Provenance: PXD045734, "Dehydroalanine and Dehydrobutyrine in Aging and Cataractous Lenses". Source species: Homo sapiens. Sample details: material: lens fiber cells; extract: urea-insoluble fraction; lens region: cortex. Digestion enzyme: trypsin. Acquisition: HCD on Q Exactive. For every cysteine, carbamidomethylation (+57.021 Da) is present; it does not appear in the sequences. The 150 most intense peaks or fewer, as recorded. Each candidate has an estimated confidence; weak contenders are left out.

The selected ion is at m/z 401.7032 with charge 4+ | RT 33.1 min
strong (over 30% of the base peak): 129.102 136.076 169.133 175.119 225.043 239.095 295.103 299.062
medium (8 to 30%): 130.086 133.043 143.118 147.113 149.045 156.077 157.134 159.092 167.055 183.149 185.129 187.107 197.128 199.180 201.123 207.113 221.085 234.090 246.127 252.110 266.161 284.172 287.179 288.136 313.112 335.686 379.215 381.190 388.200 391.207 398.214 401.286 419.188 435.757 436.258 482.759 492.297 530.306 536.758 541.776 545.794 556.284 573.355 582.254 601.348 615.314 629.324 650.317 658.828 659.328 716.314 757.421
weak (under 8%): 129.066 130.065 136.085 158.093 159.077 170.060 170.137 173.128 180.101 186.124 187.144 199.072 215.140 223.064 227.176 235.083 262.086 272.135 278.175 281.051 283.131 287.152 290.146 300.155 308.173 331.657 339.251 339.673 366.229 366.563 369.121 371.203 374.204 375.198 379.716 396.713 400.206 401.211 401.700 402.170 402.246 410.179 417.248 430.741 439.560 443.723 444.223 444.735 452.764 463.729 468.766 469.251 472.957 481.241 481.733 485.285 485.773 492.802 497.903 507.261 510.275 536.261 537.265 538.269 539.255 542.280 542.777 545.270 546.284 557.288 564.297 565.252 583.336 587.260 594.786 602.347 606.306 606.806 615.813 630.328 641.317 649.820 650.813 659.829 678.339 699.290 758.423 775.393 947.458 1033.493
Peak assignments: 147.113 y(1), 284.172 y(2), 398.214 y(3), 469.251 y(4), 556.284 y(5), 716.314 y(6), 463.729 y(8)^2, 541.776 y(9)^2, 615.314 y(10)^2, 658.828 y(11)^2, 439.560 y(11)^3, 288.136 b(2), 678.339 b(5), 339.673 b(5)^2, 775.393 b(6), 388.200 b(6)^2, 444.735 b(7)^2, 130.086 y(1)-NH3, 266.161 y(2)-H2O, 381.190 y(3)-NH3, 539.255 y(5)-NH3, 699.290 y(6)-NH3, 606.306 y(10)-H2O^2, 606.806 y(10)-NH3^2, 649.820 y(11)-H2O^2, 650.317 y(11)-NH3^2, 594.786 b(10)-H2O^2, 129.102 a(1), 401.700 p^4, 391.207 int SFR, 410.179 int SANH, 133.043 C(cam) immonium, 542.280 y(9)^2 iso1, 542.777 y(9)^2 iso2, 557.288 y(5) iso1, 615.813 y(10)^2 iso1, 650.813 y(11)-NH3^2 iso1, 659.328 y(11)^2 iso1, 659.829 y(11)^2 iso2
Proposed peptide: (+43.01)-LMSFRPICSANHK (favoured, 70%)